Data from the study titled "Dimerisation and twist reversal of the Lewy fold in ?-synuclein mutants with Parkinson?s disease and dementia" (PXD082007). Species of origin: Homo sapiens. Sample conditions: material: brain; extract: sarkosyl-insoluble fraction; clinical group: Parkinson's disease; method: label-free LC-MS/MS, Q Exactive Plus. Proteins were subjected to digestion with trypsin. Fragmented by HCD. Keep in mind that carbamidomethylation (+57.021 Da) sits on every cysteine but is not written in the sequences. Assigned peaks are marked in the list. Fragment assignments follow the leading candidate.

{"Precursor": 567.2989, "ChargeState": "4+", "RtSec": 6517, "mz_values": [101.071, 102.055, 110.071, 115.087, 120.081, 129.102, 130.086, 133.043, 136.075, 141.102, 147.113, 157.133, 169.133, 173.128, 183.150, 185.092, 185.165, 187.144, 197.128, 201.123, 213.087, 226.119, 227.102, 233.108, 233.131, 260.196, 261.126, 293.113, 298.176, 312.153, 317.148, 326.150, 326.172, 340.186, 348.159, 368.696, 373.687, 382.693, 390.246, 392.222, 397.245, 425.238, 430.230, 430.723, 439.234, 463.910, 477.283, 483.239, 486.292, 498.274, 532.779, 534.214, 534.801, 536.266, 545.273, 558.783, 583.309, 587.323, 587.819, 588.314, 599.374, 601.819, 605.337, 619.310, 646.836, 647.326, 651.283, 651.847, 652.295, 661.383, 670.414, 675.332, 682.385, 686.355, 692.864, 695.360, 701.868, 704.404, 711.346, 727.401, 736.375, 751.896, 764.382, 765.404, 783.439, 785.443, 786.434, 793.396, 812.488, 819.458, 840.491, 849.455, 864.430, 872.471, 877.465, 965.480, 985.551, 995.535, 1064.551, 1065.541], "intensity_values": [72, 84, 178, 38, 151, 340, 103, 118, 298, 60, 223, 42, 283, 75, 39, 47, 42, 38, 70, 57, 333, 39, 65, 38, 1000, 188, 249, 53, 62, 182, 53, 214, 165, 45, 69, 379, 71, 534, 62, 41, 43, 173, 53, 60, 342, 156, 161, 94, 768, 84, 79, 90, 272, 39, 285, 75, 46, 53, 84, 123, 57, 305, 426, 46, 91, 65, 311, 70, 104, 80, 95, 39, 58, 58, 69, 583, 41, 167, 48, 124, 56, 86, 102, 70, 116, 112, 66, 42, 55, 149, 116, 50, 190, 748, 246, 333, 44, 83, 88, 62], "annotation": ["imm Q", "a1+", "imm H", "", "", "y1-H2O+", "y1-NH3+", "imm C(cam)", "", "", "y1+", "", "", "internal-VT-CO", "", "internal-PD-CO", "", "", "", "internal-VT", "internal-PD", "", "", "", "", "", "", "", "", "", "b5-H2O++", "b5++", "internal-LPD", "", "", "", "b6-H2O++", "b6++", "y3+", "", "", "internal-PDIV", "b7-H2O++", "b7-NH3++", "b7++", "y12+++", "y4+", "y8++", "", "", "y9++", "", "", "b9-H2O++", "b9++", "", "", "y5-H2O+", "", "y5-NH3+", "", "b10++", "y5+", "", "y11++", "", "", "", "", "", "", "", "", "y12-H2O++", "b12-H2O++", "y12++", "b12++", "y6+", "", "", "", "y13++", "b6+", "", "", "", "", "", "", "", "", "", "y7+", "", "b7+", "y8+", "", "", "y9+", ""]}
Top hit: ENRNHLLPDIVTCVQSSRK, 99%
PTMs: only the fixed ones; Formula: C94H160N32O31S; Calculated monoisotopic mass: 2265.1648 Da; Precursor error: +0.7 ppm; Cleavages seen: 13 of 18; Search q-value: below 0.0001; Protein match: Cancer-related nucleoside-triphosphatase (NTPCR, Q9BSD7); Precursor neutral mass: 2265.166 Da; Order not shown by the fragments: E1-H5, S17-R18
Probable co-eluting peptide: M[Oxidation]ISDAIPELK, 2+, precursor 566.80. Ions: y2+ 260.196, b2+ 261.126, b3+ 348.159, y4+ 486.292, y5+ 599.374, y6+ 670.414, y7+ 785.443, y8+ 872.471, y9+ 985.551